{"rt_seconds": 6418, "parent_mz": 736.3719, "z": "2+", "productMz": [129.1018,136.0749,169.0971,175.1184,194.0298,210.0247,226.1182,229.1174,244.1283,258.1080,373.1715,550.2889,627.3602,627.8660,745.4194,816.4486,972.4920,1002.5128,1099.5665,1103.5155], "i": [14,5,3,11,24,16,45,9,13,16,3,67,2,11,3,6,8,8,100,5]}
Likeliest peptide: GSVEPGEATDLAAVR
Estimated probability: 90%
PTMs: none; Chemical formula: C61H102N18O24; Precursor mass error: -1.5 ppm; Explained intensity: 76%; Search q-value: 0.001; Taxon: Pseudomonas putida; Neutral mass: 1470.729 Da; Stretches of unproven order: G1-V3, G6-E7, T9-V14
Peak identities: y(1) at 175.1184 | y(7) at 745.4194 | y(8) at 816.4486 | y(10) at 1002.5128 | y(11) at 1099.5665 | y(11)²⁺ at 550.2889 | b(3) at 244.1283 | b(4) at 373.1715 | b(3)-H2O at 226.1182 | internal VE at 229.1174 | internal GEA at 258.1080

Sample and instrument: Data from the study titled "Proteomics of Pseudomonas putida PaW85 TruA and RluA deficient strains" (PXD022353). Species of origin: Pseudomonas putida KT2440. Sample details: strain: PaW85 (KT2440 isogenic); material: whole cells; genotype: truA deletion; medium: M9 glucose + casamino acids; time: mid-log phase. Cleaved with trypsin. The data come from LTQ Orbitrap XL.